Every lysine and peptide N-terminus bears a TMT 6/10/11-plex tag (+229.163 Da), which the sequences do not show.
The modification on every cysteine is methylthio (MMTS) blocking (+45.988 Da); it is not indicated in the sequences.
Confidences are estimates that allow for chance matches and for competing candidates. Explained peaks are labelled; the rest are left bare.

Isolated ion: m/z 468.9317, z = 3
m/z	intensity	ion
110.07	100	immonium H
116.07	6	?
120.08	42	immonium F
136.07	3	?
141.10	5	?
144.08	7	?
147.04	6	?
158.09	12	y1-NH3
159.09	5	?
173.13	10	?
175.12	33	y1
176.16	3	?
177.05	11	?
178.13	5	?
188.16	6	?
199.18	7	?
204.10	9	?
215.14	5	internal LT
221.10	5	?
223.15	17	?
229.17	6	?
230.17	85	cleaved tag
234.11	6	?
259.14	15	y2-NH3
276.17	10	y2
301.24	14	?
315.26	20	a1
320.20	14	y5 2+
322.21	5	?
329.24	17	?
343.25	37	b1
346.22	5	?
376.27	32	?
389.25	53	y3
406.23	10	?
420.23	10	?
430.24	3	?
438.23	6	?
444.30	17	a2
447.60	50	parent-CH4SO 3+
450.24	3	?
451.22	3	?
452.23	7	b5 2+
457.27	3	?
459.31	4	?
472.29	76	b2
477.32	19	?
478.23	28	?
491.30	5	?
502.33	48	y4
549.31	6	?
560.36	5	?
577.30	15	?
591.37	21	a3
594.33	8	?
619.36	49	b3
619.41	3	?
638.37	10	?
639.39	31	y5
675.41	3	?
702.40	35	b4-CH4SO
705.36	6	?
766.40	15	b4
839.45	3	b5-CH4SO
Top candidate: LEFM(+15.99)HILTR (confidence 99%)
PTMs: oxidation on M4
Elemental formula: C61[13C]4H106N15[15N]O16S
Error: -4.6 ppm
Stretches of unproven order: none

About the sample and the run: The study's record names Mus musculus and Rattus norvegicus. Protease for the digest: trypsin. Spectrometer: Q Exactive HF.